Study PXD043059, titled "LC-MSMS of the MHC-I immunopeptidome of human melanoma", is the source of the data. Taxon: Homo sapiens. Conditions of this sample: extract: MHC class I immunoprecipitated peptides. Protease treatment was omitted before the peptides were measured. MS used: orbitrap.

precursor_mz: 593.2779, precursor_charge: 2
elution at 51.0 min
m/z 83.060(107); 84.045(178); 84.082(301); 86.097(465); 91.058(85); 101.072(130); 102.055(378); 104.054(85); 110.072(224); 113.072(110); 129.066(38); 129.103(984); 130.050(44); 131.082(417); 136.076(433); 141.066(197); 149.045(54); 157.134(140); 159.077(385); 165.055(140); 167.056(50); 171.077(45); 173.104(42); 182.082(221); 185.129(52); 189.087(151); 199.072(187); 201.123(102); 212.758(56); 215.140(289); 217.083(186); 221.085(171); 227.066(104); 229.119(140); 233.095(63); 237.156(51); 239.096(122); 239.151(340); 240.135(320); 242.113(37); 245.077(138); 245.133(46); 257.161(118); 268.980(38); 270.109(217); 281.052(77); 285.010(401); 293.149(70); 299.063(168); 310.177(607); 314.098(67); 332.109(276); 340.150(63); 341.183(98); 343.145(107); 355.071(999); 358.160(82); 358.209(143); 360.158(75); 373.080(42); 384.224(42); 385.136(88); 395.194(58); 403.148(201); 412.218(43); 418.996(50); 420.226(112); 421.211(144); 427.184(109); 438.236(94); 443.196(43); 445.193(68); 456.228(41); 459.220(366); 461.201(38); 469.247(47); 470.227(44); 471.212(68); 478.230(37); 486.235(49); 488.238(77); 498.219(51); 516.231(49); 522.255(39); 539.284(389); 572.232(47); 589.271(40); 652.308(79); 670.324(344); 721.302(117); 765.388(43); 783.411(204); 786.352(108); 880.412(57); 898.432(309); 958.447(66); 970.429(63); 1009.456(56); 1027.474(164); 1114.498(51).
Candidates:
- ASEDLMTQKY, 0.99
Modified residues: none
Molecular formula: C50H80N12O19S
Monoisotopic mass: 1184.5383 Da
Bond coverage: 8 of 9
Organism: Homo sapiens
Measured neutral mass: 1184.541 Da
Fragment ions: 84.05 is imm(E-H2O), 84.08 is imm(K-NH3), 86.10 is imm(L/I), 101.07 is imm(Q), 102.06 is imm(E), 104.05 is imm(M), 131.08 is a2, 136.08 is imm(Y), 141.07 is b2-H2O, 159.08 is b2, 182.08 is y1, 270.11 is b3-H2O, 293.15 is y2-NH3, 310.18 is y2, 314.10 is int SED-H2O, 332.11 is int SED, 340.15 is int EDL-H2O, 358.16 is int EDL, 358.21 is int TQK, 360.16 is int DLM, 385.14 is b4-H2O, 403.15 is b4, 420.23 is y3-H2O, 421.21 is y3-NH3, 438.24 is y3, 445.19 is int SEDL, 488.24 is a5, 498.22 is b5-H2O, 516.23 is b5, 522.26 is y4-NH3, 539.28 is y4, 652.31 is y5-H2O, 670.32 is y5, 783.41 is y6, 898.43 is y7, 1027.47 is y8